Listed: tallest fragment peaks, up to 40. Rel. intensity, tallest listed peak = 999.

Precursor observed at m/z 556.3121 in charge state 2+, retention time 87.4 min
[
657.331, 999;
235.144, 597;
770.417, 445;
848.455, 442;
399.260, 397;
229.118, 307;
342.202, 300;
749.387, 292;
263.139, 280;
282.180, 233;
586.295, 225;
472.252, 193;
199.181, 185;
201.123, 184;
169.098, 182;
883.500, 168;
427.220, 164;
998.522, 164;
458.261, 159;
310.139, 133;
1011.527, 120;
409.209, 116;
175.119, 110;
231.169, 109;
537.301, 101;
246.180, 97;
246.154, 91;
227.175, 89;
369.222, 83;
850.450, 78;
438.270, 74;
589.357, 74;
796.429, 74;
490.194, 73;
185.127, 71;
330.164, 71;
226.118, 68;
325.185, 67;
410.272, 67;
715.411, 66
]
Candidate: LDLIANPEAR, 0.90
Precursor error: +5.7 ppm
Matched intensity: 51%
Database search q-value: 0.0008
Precursor neutral mass: 1110.610 Da
Cleavage: one end was not made by the enzyme
Order not fixed by the main ion series: P7-E8
Fragment matches:
[
657.331, 999 (y6);
235.144, 597 (unknown);
770.417, 445 (y7);
848.455, 442 (b8-H2O);
399.260, 397 (unknown);
229.118, 307 (b2);
342.202, 300 (b3);
749.387, 292 (unknown);
263.139, 280 (unknown);
282.180, 233 (unknown);
586.295, 225 (y5);
472.252, 193 (y4);
199.181, 185 (LI-CO internal);
201.123, 184 (a2);
169.098, 182 (unknown);
883.500, 168 (y8);
427.220, 164 (unknown);
998.522, 164 (y9);
458.261, 159 (unknown);
310.139, 133 (unknown);
1011.527, 120 (unknown);
409.209, 116 (unknown);
175.119, 110 (y1);
231.169, 109 (unknown);
537.301, 101 (unknown);
246.180, 97 (unknown);
246.154, 91 (y2);
227.175, 89 (LI internal);
369.222, 83 (unknown);
850.450, 78 (unknown);
438.270, 74 (unknown);
589.357, 74 (unknown);
796.429, 74 (unknown);
490.194, 73 (unknown);
185.127, 71 (IA internal);
330.164, 71 (unknown);
226.118, 68 (unknown);
325.185, 67 (unknown);
410.272, 67 (unknown);
715.411, 66 (unknown)
]

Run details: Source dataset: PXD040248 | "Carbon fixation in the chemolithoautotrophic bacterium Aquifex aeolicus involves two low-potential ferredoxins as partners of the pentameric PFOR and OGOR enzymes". The sample derives from Aquifex aeolicus. The sample: strain: VF5; material: cells; medium: SME mineral medium with thiosulfate under H2/CO2; time: late exponential phase; extract: total protein extract (5% SDS), S-Trap digestion. Digest: trypsin. Spectra were acquired by HCD fragmentation; the instrument was Q Exactive.